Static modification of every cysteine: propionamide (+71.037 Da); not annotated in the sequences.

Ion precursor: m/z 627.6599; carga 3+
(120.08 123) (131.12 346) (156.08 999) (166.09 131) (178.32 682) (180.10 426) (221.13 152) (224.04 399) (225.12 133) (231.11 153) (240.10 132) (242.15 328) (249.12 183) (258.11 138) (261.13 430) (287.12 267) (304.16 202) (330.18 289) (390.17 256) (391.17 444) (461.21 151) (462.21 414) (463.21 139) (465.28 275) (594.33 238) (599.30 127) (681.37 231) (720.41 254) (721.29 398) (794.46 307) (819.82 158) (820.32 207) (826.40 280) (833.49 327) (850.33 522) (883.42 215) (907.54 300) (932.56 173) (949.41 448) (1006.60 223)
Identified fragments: {"y6": 850.33, "y7": 949.41, "y5": 721.29, "b8": 833.49, "b4": 465.28, "b7": 720.41, "y2": 304.16, "b9": 932.56}
Interpretation: ITHLPTGIVVECQDER 90%
Elemental formula: C80H133N23O27S; Error: +6.2 ppm; Explained intensity: 22%; Bond coverage: 7 of 15; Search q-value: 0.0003; Observed mass: 1879.958 Da; Order taken from the database: I1-L4, P5-G7, C12-D14, E15-R16

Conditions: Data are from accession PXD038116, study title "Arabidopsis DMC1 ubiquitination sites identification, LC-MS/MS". Recorded for this sample: organism: Arabidopsis thaliana; material: recombinant DMC1 protein purified from Escherichia coli; treatment: in vitro ubiquitination assay. Protease for the digest: trypsin. Tandem mass spectra were obtained on Orbitrap Fusion Lumos.